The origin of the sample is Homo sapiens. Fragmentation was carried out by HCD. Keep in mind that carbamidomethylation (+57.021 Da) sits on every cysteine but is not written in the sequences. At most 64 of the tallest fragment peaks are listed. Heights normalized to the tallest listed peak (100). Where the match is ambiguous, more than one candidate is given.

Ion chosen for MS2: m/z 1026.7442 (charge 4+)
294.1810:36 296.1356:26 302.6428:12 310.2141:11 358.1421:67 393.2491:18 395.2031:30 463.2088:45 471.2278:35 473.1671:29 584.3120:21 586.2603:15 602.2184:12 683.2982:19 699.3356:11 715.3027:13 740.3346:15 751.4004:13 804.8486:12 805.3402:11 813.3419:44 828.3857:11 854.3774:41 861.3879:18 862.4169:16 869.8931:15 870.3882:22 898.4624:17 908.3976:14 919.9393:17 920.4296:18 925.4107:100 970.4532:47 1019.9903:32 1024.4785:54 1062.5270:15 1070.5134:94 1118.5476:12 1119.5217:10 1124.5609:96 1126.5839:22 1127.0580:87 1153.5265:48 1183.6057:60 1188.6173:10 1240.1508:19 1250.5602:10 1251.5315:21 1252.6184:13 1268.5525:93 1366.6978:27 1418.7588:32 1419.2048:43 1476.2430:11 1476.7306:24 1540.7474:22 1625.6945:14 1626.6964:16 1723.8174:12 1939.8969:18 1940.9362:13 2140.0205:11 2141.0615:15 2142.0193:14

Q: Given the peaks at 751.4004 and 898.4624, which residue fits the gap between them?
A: The interval measures 147.0620 and matches phenylalanine (F), residue mass 147.0684.

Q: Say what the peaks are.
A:
  294.1810 y2
  393.2491 y3
  751.4004 y6
  898.4624 y7
  1124.5609 y9
  1366.6978 y11
  1723.8174 y14
  862.4169 y14++
  919.9393 y15++
  1939.8969 y16
  970.4532 y16++
  1019.9903 y17++
  2140.0205 y18
  1070.5134 y18++
  1127.0580 y19++
  1183.6057 y20++
  1240.1508 y21++
  1476.2430 y25++
  1540.7474 y26++
  296.1356 b3
  395.2031 b4
  740.3346 b8
  854.3774 b9
  925.4107 b10
  463.2088 b10++
  1024.4785 b11
  1153.5265 b12
  1268.5525 b13
  1625.6945 b16
  813.3419 b16++
  869.8931 b17++
  1118.5476 y19-NH3++
  908.3976 b10-NH3
  1251.5315 b13-NH3
  861.3879 b17-NH3++
  358.1421 int. PME
  471.2278 int. PMEI
  473.1671 int. EDPM
  584.3120 int. PMEIL
  870.3882 b17++ isotope
  1626.6964 b16 isotope

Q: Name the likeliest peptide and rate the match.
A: SHAVSSNGNAVEDPMEILITVTDQNDNKPEFTQEVFK
Confidence: very high, 99%
Competing matches: -

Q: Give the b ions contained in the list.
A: b3, b4, b8, b9, b10, b11, b12, b13, b16 and b17.

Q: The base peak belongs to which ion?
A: The peak at m/z 925.4107 is b10: the first 10 residues (SHAVSSNGNA), charge 1+.

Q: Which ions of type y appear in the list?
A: y2, y3, y6, y7, y9, y11, y14, y15, y16, y17, y18, y19, y20, y21, y25 and y26.